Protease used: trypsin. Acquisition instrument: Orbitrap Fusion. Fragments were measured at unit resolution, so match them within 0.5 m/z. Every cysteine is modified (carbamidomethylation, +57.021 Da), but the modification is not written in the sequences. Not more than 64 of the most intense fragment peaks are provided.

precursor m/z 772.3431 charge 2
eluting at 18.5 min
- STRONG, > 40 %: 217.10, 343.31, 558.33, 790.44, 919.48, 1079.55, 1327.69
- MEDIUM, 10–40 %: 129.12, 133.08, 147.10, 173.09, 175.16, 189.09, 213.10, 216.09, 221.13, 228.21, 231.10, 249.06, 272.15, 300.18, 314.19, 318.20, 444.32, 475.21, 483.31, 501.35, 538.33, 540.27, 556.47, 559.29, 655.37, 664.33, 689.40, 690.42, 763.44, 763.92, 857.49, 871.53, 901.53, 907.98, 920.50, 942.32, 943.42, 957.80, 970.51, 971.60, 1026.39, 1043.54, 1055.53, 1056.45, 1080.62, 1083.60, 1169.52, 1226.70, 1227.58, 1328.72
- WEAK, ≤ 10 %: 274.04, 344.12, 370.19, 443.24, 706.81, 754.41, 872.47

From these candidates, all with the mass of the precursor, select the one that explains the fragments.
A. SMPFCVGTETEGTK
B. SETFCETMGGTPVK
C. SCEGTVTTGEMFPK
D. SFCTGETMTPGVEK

B
Matching the b and y ions to the spectrum gives 2 for A, 17 for B, 1 for C and 3 for D.

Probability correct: 0.99
Interpreted peaks: y10 at 1079.55 | b2 at 217.10 | y9 at 919.48 | y8 at 790.44 | y12 at 1327.69 | y6 at 558.33 | y3 at 343.31 | y10+i at 1080.62 | b3 at 318.20 | b3-18 at 300.18 | y11 at 1226.70 | y9+i at 920.50 | y11+i at 1227.58 | y7 at 689.40 | a2 at 189.09 | y1 at 147.10 | y4 at 444.32 | y1-18 at 129.12 | b9 at 1043.54 | prec-18^2 at 763.44 | y5 at 501.35 | y12+i at 1328.72 | y6+i at 559.29 | y2-18 at 228.21 | y10^2 or y6-18 at 540.27 | y5-18 at 483.31 | y12^2 at 664.33 | y7+i at 690.42 | b6 at 754.41